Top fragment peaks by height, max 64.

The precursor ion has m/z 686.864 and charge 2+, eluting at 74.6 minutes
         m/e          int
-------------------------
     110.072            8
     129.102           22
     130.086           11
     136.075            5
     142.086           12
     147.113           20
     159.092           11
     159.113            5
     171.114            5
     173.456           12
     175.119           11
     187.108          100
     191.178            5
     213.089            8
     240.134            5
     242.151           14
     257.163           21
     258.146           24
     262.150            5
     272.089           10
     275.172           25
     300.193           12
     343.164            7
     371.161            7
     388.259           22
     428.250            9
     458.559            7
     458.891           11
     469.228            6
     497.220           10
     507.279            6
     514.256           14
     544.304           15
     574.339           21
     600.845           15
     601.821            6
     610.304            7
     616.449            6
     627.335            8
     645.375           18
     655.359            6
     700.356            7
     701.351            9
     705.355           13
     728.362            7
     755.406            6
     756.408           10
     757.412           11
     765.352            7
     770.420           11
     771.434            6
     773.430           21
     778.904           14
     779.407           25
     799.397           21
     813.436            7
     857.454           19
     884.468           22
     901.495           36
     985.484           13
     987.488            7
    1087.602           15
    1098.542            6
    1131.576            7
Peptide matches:
  GDIK(cm)QQAWIQK 0.75
  anything else 0.25
Observed mass: 1371.713 Da
Fragment ions:
y1-H2O+: 129.10
y1-NH3+: 130.09
y1+: 147.11
Imm-W: 159.09
y2-H2O+: 257.16
a3+: 258.15
y2+: 275.17
y3+: 388.26
internal IK(cm)Q: 428.25
y8++: 544.30
y4+: 574.34
y9++: 600.85
y5+: 645.38
b6+: 728.36
y6-NH3+: 756.41
y6+: 773.43
b7+: 799.40
y7-NH3+: 884.47
y7+: 901.50
b8+: 985.48
y8+: 1087.60

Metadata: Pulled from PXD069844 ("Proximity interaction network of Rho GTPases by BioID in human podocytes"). Biological source: Homo sapiens. The sample was digested using trypsin. Spectrometer: Orbitrap Fusion.